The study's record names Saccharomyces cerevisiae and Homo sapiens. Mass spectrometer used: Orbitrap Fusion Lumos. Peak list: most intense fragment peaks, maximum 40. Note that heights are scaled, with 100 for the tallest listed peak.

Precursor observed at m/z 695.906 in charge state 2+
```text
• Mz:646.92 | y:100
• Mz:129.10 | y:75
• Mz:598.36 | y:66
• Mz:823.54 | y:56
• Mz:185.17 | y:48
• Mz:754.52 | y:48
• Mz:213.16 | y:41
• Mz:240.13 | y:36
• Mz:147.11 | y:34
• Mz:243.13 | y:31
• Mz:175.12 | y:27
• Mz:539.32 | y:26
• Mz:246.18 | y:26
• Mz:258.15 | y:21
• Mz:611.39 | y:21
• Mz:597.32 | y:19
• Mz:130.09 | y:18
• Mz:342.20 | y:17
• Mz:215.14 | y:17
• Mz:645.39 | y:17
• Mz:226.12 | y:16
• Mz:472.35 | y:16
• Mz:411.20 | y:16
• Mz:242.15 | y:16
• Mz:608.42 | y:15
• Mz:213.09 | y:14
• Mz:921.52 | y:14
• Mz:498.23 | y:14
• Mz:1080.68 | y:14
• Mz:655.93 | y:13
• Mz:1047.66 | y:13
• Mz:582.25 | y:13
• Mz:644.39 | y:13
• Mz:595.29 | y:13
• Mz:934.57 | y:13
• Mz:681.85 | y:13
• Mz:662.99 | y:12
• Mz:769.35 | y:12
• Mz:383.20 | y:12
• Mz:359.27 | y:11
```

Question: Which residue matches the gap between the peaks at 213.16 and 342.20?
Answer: Delta = 129.04; match: glutamate (E) (residue mass 129.04).

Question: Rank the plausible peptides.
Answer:
1. VLEKS[Phospho]PGKLLVK	very strong

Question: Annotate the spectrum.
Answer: 129.10: y1-H2O, 130.09: y1-NH3, 147.11: y1, 185.17: a2, 213.16: b2, 215.14: int(LE-CO), 240.13: int(EK-H2O), 243.13: int(LE), 246.18: y2, 258.15: int(EK), 342.20: b3, 359.27: y3, 472.35: y4, 539.32: b5-H3PO4, 608.42: int(PGKLLV), 646.92: precursor-H3PO4++, 754.52: y7, 823.54: y8-H3PO4, 921.52: y8, 934.57: b9-H3PO4, 1047.66: b10-H3PO4, 1080.68: y10-H3PO4